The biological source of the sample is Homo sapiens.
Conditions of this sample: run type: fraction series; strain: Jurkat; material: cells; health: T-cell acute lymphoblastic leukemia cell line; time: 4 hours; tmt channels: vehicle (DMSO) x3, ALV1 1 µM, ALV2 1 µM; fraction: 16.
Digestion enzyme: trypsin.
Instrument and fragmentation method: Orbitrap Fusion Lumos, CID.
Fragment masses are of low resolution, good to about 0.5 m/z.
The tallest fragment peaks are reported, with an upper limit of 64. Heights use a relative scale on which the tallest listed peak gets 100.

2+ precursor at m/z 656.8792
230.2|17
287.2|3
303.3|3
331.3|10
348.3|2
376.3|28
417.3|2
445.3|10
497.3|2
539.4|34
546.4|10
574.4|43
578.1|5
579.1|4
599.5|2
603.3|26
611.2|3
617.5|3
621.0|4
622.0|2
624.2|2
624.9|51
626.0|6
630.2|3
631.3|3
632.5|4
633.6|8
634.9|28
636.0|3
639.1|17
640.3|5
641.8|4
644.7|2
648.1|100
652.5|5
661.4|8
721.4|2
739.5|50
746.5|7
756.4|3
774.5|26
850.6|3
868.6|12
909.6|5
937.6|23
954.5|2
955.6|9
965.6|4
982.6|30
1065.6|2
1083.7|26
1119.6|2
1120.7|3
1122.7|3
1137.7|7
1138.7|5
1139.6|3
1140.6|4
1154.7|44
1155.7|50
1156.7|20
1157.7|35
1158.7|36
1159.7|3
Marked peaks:
ion	m/z
y1 +K[+229.1629]	376.3
y2 +Y	539.4
y3 +L	652.5
y4 +S	739.5
y5 +E	868.6
y6 +N	982.6
b1 +[+229.1629]-T	331.3
b2 +N	445.3
b3 +E	574.4
b4 +S	661.4
b5 +L	774.5
b6 +Y	937.6
y5-18	850.6
y6-17	965.6
b5-18	756.4
a1	303.3
a2	417.3
a3	546.4
a5	746.5
a6	909.6
prec-18^2	648.1
Likeliest peptide: [+229.1629]-TNESLYK[+229.1629], 99%
Share of listed intensity explained: 47%
Protein: Serine protease FAM111B (FAM111B, Q6SJ93)
Precursor neutral mass: 1311.744 Da